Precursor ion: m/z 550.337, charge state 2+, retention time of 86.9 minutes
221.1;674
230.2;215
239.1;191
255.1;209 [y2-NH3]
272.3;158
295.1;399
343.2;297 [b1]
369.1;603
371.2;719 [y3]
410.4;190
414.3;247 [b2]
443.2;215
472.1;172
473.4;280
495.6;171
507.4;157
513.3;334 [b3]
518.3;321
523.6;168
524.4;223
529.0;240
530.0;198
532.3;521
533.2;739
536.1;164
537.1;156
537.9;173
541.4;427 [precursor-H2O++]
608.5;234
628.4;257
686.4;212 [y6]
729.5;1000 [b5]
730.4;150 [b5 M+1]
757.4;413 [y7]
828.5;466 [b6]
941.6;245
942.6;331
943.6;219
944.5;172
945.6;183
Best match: (tmt)-LAVSQ(deam)VPR (0.98)
Modified residues: a TMT 6/10/11-plex tag on the N-terminus and deamidation on Q5
Molecular formula: C46[13C]4H87N12[15N]O14
Monoisotopic mass: 1098.6600 Da
Explained intensity: 36%
Backbone bonds with an ion: 5 of 7

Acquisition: Sample species: Mus musculus. The digest was prepared with trypsin. Mass spectrometer: Orbitrap Fusion Lumos. Fragmentation method: CID. Fragment tolerance: 0.5 m/z.